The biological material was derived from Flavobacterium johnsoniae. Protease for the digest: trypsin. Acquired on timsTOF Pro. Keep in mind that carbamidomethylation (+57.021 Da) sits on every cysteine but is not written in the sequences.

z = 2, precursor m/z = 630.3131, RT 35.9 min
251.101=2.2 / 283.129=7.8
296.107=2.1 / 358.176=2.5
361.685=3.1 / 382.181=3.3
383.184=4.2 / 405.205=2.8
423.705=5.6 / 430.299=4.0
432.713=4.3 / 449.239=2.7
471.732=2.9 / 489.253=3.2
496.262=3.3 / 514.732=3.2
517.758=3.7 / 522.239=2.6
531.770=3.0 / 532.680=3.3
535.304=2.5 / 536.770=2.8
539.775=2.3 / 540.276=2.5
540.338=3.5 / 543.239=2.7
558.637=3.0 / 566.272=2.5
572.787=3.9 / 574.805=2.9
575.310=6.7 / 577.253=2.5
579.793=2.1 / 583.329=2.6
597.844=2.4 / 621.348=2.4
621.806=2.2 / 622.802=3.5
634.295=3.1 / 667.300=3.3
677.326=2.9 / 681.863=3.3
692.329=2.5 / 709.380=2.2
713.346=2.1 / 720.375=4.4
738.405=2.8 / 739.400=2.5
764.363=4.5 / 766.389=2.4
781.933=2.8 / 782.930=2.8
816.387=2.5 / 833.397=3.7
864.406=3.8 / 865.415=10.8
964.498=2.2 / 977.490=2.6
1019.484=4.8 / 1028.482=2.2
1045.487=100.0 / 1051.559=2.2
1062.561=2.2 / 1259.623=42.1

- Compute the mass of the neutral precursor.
  First m/z − 1.00728, then × 2: 1258.612 Da.

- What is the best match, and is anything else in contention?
  TIPDRHWATY
How sure: secure

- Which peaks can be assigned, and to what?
  283.129 = y2 | 489.253 = b8^2 | 514.732 = y8-NH3^2 | 522.239 = y4-H2O | 539.775 = b9^2 | 540.276 = b9^2+i | 579.793 = y9^2 | 583.329 = b5 | 621.806 = precursor-NH3^2 | 692.329 = internal PDRHW | 720.375 = b6 | 816.387 = y6-NH3 | 833.397 = y6 | 977.490 = b8 | 1045.487 = y8 | 1259.623 = precursor

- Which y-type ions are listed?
  y2, y6, y8 and y9.